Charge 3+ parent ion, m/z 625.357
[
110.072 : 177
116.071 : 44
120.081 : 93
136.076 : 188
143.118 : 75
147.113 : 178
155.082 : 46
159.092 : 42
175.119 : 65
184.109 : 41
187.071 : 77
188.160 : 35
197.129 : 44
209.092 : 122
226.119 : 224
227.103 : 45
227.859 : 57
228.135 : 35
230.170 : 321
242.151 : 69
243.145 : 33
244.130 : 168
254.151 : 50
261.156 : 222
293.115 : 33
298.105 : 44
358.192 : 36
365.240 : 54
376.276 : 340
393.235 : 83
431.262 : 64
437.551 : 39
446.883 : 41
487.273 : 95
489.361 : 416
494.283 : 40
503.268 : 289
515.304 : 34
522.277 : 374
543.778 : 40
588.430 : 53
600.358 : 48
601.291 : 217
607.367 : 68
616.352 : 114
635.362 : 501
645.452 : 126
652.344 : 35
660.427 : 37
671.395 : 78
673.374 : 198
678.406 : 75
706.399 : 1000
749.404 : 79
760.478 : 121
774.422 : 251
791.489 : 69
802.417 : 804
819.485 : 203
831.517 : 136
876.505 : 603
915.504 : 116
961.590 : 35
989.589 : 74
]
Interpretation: (tmt)-TGDIGEIQADGVLK(tmt)
How sure: 0.99
Share of listed intensity explained: 35%
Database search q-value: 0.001
Precursor neutral mass: 1873.049 Da
Fragment annotation:
| m/z | ion |
|---|---|
| 230.17 | tag ion |
| 376.28 | y(1) |
| 489.36 | y(2) |
| 503.27 | b(3) |
| 588.43 | y(3) |
| 616.35 | b(4) |
| 645.45 | y(4) |
| 673.37 | b(5) |
| 760.48 | y(5) |
| 774.42 | a(6) |
| 802.42 | b(6) |
| 831.52 | y(6) |
| 915.50 | b(7) |

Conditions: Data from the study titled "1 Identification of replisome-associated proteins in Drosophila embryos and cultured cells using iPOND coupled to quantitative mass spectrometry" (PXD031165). Source species: Drosophila melanogaster. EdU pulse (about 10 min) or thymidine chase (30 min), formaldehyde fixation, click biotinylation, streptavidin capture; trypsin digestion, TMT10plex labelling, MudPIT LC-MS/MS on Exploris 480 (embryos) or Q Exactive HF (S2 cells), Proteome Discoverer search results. Experimental condition: extract: iPOND streptavidin pull-down of EdU-labelled nascent chromatin; multiplexed conditions: EdU pulse and thymidine chase replicates. Digest: trypsin. Frag. method: HCD.